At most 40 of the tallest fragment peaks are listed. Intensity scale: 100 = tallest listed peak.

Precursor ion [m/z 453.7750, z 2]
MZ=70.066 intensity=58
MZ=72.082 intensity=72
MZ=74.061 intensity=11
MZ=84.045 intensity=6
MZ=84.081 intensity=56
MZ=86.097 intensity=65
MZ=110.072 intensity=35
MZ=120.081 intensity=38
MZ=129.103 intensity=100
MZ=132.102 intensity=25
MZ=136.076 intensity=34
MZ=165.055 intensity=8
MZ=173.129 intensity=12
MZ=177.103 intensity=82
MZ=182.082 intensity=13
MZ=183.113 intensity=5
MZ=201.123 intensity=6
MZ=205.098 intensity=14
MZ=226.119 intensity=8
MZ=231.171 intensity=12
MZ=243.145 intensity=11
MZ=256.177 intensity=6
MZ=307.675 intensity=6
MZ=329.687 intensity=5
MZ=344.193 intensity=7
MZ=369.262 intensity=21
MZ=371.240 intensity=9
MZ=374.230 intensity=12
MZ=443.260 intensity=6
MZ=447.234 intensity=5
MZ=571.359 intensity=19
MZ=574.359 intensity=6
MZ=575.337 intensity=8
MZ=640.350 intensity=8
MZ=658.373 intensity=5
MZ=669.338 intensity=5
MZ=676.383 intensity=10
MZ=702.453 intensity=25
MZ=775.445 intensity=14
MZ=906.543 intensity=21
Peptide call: GFKNKTVL
Confidence in the match: near certain, 98%
Modified residues: none; Calculated mass: 905.5335 Da; Mass error: +2.2 ppm; Explained intensity: 61%; Backbone bonds with an ion: 6 of 7; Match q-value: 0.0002; From protein: Large ribosomal subunit protein bL36m (MRPL36, Q9P0J6); Position in protein: 65-72; Taxon: Homo sapiens
Annotation:
72.08  imm(V)
74.06  imm(T)
84.08  imm(K-17)
86.10  imm(L/I)
120.08  imm(F)
132.10  y1
173.13  internal-TV-28
177.10  a2
183.11  internal-TV-18
201.12  internal-TV
205.10  b2
231.17  y2
243.15  internal-KN
329.69  b6-18^2+
344.19  internal-NKT
371.24  internal-KNK
443.26  internal-NKTV
447.23  b4
574.36  y5
575.34  b5
658.37  b6-18
676.38  b6
702.45  y6
775.45  b7
906.54  p

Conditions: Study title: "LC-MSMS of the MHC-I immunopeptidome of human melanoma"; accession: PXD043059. The biological material was derived from Homo sapiens. Experimental condition: extract: MHC class I immunoprecipitated peptides. Which protease was used? None; the peptides were measured undigested. Measured on orbitrap.